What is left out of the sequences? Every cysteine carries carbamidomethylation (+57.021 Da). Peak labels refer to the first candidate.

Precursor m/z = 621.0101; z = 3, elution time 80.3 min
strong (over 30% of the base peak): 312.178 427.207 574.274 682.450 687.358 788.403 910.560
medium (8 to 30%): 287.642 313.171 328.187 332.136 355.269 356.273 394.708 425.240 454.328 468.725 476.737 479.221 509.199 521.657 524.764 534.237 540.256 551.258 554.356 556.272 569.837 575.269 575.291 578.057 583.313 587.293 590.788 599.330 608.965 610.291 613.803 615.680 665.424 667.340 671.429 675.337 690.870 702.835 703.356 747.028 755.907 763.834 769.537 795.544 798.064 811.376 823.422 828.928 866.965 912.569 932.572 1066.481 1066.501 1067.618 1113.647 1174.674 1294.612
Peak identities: 312.18 y2 +HR, 427.21 y3 +D, 574.27 y4 +F, 287.64 y4²⁺, 687.36 y5 +L, 788.40 y6 +T, 394.71 y6²⁺, 1066.50 y8 +DY, 1294.61 y10 +DI, 866.97 y14²⁺, 355.27 b3 +KLL, 682.45 b6 +VLD, 795.54 b7 +I, 910.56 b8 +D, 1174.67 b10 +YT, 556.27 y4-H2O, 665.42 b6-NH3, 328.19 VLD internal
Leading candidate: KLLVLDIDYTLFDHR (0.99)
Modified residues: none
Bond coverage: 11 of 14
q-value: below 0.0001
Precursor neutral mass: 1860.008 Da
Stretches of unproven order: V4-L5, H14-R15

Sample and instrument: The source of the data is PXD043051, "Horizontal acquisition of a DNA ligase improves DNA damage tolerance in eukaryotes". In terms of species, the sample is from Adineta vaga. Sample details: material: whole animal soluble protein extract. Digested with trypsin. Run on timsTOF Pro.